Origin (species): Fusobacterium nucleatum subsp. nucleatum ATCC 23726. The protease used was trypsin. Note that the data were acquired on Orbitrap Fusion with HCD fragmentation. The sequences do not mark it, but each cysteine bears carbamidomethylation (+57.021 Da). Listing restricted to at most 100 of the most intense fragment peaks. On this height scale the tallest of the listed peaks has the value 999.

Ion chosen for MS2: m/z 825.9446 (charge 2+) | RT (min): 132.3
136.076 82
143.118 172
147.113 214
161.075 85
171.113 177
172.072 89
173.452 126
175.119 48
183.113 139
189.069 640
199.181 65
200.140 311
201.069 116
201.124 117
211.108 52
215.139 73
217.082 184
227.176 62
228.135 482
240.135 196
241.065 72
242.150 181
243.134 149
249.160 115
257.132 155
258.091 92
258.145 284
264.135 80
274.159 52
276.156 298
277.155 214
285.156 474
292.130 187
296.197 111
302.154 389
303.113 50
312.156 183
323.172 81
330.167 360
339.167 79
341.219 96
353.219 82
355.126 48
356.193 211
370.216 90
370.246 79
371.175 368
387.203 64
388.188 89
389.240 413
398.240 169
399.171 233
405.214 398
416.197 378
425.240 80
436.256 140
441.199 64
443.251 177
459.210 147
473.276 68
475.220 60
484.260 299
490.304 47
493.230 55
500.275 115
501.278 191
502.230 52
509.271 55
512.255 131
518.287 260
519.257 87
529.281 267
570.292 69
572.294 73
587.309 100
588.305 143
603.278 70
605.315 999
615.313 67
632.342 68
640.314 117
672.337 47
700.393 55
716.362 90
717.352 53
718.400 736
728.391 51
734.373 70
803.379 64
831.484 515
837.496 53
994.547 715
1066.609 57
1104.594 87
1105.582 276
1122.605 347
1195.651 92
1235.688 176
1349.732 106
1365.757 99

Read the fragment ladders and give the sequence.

Precursor record: m/z 825.9446 | charge 2+ | neutral mass 1649.875 Da.

y ions read from the C-terminal end; the starting point is water plus a proton (19.018):
y1 147.113: +128.095 = K
y2 276.156: +129.043 = E
y3 389.240: +113.084 = L/I
y4 518.287: +129.047 = E
y5 605.315: +87.028 = S
y6 718.400: +113.085 = L/I
y7 831.484: +113.084 = L/I
y8 994.547: +163.063 = Y
y9 1122.605: +128.058 = Q
y10 1235.688: +113.083 = L/I
y11 1349.732: +114.044 = N
The gap from the last y ion to the whole peptide (MH+) is 301.15, which corresponds to a gap that this step does not resolve

b ladder (N-terminus first), start = proton (1.007):
b2 189.069: +188.062 = a gap consistent with G + M, or S + T
b3 302.154: +113.085 = L/I
b4 416.197: +114.043 = N
b5 529.281: +113.084 = L/I

Putting the steps together: (188.062 Da)LNLQYLLSELEK. This is not a full sequence. I and L are not distinguished.

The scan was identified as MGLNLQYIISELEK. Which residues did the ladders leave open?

188.062 Da is MG, whose residues add up to 188.062.
Its calculated mass is 1649.870 Da, and the precursor gives 1649.875.

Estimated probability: 0.99
Fragment assignments:
y5 605.315
y6 718.400
y8 994.547
b2 189.069
y7 831.484
int LN 228.135
int GLN 285.156
y3 389.240
int LQY 405.214
b3 302.154
b4 416.197
int ISE 330.167
y9 1122.605
int LN-CO 200.140
y2 276.156
y2-H2O 258.145
y9-NH3 1105.582
b5 529.281
y4 518.287
b4-NH3 399.171
y1 147.113
int YI 277.155
int NLQ 356.193
int QY 292.130
int SE 217.082
int ISE-H2O 312.156
int LQ 242.150
int IISE 443.251
int GL 171.113
y10 1235.688
int GL-CO 143.118
int GLNL 398.240
int EL 243.134
int SELE 459.210
int IS-H2O 183.113
b5-NH3 512.255
b6-NH3 640.314
int IS 201.124
int YI-CO 249.160
y4-H2O 500.275
y11 1349.732
y5-H2O 587.309
int LNL 341.219
y9-H2O 1104.594
int NLQY 519.257
a2 161.075
imm. Y 136.076
int QY-CO 264.135
int EL-CO 215.139
int II-CO 199.181
b7-NH3 803.379
int II 227.176
y6-H2O 700.393
a3 274.159